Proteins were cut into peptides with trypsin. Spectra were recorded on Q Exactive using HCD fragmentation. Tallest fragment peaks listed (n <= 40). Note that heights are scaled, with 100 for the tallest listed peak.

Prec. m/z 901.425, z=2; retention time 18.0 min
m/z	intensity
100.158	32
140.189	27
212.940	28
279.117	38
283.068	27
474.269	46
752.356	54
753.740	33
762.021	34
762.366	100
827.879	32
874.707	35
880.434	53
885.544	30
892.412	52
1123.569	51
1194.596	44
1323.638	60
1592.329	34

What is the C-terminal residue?
Arginine (R).

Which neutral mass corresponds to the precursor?
1800.835 Da, from (m/z − 1.00728) × 2.

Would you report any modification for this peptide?
No modification to report.

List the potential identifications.
FMAEEADKKYDEVAR
ID confidence: 0.99

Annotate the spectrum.
279.12 b_2 | 474.27 y_4 | 752.36 y_6 | 762.37 y_13^2 | 827.88 y_14^2 | 880.43 y_7 | 892.41 precursor-H2O^2 | 1123.57 y_9 | 1194.60 y_10 | 1323.64 y_11

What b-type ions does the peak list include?
b2.